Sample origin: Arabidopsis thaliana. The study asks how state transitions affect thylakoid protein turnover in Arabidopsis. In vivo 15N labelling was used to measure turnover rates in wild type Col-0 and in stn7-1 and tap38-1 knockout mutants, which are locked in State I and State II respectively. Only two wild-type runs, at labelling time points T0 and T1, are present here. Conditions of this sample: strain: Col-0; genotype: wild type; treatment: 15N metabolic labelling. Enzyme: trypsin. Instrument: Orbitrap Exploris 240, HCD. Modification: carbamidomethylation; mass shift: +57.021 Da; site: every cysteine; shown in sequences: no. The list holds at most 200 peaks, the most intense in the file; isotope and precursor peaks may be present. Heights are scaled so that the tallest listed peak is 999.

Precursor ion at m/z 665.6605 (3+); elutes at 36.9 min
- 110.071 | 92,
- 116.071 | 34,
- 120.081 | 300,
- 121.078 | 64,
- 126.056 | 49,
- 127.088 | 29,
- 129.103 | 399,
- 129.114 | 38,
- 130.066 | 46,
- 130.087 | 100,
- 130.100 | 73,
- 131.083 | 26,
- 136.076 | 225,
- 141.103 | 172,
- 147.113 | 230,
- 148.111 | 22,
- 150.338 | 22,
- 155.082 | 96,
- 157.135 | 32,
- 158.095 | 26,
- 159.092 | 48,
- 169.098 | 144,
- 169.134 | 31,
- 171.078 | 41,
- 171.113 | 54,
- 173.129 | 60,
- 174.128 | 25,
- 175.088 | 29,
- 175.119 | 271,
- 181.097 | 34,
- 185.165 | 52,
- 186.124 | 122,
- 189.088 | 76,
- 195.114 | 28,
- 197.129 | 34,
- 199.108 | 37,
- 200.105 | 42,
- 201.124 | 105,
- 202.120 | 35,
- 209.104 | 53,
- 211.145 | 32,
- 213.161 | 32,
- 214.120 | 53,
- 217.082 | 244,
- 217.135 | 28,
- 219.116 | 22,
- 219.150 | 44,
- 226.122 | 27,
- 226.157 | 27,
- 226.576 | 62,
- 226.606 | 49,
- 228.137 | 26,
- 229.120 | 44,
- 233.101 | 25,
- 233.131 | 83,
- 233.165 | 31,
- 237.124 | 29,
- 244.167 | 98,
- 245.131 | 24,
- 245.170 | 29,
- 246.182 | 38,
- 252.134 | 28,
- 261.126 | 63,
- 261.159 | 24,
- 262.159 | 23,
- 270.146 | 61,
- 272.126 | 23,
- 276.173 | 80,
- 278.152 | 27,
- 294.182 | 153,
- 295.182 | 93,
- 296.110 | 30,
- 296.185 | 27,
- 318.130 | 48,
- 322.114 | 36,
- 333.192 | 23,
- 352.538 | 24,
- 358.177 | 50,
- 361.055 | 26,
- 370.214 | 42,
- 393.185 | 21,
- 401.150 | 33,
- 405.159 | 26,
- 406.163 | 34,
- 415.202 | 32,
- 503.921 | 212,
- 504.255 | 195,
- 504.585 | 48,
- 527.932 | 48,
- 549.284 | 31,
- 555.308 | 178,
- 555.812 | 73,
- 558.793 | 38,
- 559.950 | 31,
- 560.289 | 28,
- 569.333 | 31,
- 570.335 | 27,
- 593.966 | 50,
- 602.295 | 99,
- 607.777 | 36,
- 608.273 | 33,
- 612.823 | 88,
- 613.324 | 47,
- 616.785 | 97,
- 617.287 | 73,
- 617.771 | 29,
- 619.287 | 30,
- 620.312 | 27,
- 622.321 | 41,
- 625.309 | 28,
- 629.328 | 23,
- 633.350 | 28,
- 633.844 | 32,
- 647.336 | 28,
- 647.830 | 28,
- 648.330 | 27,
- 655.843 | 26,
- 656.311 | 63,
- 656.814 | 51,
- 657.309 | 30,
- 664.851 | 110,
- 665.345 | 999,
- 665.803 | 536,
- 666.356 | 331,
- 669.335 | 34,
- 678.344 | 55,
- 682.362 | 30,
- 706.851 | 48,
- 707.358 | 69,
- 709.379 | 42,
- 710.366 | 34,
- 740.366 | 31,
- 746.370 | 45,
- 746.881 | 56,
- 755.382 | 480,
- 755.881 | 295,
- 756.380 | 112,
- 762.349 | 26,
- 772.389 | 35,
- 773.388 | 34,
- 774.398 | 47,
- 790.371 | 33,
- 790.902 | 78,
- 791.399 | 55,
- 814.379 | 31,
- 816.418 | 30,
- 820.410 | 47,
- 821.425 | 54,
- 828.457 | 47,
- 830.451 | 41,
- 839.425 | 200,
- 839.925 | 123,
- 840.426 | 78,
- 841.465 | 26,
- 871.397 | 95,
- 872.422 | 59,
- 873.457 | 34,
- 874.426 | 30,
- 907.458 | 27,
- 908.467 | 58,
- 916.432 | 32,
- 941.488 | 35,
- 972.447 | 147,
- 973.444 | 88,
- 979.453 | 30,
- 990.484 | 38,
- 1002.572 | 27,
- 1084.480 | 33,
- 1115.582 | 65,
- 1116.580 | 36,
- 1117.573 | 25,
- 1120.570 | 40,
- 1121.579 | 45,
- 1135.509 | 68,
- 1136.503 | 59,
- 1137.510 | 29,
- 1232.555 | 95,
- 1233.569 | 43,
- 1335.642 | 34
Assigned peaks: y1 at 175.119; y6²⁺ at 370.214; y10²⁺ at 555.308; y11²⁺ at 612.823; y12²⁺ at 678.344; y13²⁺ at 706.851; y14²⁺ at 755.382; y15²⁺ at 790.902; y16²⁺ at 839.425; y16³⁺ at 559.950; b2 at 217.082; b3 at 318.130; y1-NH3 at 158.095; y12-H2O²⁺ at 669.335; y14-H2O²⁺ at 746.370; a2 at 189.088; TPA-H2O internal at 252.134; TPA internal at 270.146; PGMN(deam) internal at 401.150; imm. R at 129.114; y10²⁺ M+1 at 555.812; y16³⁺ M+1 at 560.289; y11²⁺ M+1 at 613.324; y13²⁺ M+1 at 707.358; y14²⁺ M+1 at 755.881; y14²⁺ M+2 at 756.380; y15²⁺ M+1 at 791.399; y16²⁺ M+1 at 839.925; y16²⁺ M+2 at 840.426
Leading candidate: SETPAPGMN(deam)GAIEVPRPDR (99%)
PTMs: deamidation on N9
Elemental formula: C83H135N25O30S
Precursor mass error: +3.5 ppm
Matched intensity: 23%
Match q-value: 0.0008
Observed mass: 1993.960 Da
Stretches of unproven order: S1-E2, G10-E13, V14-D18